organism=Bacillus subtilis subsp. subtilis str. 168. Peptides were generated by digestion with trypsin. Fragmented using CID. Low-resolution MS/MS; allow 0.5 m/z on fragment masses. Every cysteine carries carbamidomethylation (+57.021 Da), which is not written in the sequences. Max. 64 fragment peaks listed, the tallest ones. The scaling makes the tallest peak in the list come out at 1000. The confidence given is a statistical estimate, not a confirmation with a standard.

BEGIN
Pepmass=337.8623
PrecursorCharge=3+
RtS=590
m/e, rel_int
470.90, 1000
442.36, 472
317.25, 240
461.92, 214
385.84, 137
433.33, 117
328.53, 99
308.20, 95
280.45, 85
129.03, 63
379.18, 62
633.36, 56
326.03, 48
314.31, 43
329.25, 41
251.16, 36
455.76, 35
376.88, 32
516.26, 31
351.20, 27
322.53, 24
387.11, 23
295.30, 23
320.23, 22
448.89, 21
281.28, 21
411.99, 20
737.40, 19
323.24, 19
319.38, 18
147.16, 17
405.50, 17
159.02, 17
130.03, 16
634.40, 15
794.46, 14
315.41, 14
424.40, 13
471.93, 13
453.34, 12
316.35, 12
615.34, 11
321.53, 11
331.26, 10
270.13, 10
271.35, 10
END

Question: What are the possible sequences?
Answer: AGIHPNFKK
Assignment confidence: 99%

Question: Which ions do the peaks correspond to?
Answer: y5 633.36; y5²⁺ 317.25; y6²⁺ 385.84; y7²⁺ 442.36; y8²⁺ 470.90; y8³⁺ 314.31; b2 129.03; b4 379.18; b8²⁺ 433.33; y8-H2O²⁺ 461.92; y5 isotope 634.40

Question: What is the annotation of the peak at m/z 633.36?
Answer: Peak at m/z 633.36, assigned y5: the last 5 residues (PNFKK), charge 1+.

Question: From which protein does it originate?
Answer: Large ribosomal subunit protein bL31 (rpmE, Q03223), residues 3 to 11.

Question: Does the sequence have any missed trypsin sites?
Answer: Total missed: 1 (after K8).

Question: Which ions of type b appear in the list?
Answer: b2, b4 and b8.